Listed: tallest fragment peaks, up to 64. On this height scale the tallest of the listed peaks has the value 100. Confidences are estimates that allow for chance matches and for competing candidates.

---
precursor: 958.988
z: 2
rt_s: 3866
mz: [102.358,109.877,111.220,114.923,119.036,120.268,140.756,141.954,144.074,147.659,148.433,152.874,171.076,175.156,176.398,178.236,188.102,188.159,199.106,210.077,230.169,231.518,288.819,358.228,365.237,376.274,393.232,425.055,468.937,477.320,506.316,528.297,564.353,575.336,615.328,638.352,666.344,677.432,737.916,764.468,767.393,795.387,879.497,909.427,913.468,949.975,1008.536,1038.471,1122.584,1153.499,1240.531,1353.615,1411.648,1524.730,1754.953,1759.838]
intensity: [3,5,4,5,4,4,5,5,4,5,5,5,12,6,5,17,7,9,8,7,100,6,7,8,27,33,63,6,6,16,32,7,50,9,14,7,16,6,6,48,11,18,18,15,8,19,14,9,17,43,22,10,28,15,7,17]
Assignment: [TMT6plex]-YIC[Carbamidomethyl]ENQ[Deamidated]DSISTK[TMT6plex] 0.99
Modified residues: a TMT 6/10/11-plex tag on the N-terminus, carbamidomethylation on C3, deamidation on Q6 and a TMT 6/10/11-plex tag on K12
Chemical formula: C76[13C]8H135N17[15N]2O29S
Explained intensity: 74%
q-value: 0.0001
Source protein: Albumin (ALB, P49064)
Protein positions: 287-298
Taxon: Felis catus
Precursor neutral mass: 1915.961 Da
Residues whose order the peaks leave open: none
Peak labels: [(376.274, "y1"), (477.320, "y2"), (564.353, "y3"), (677.432, "y4"), (764.468, "y5"), (879.497, "y6"), (1008.536, "y7"), (1122.584, "y8"), (1411.648, "y10"), (1524.730, "y11"), (393.232, "b1"), (506.316, "b2"), (666.344, "b3"), (795.387, "b4"), (909.427, "b5"), (1038.471, "b6"), (1153.499, "b7"), (1240.531, "b8"), (1353.615, "b9"), (365.237, "a1"), (638.352, "a3"), (767.393, "a4"), (949.975, "precursor-H2O++"), (230.169, "intact tag")]

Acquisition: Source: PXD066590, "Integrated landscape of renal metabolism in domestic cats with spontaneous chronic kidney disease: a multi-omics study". The sample was prepared from Felis catus. Experimental condition: material: kidney cortex. Enzymatic digestion was performed using trypsin. Spectrometer: Orbitrap Fusion Lumos.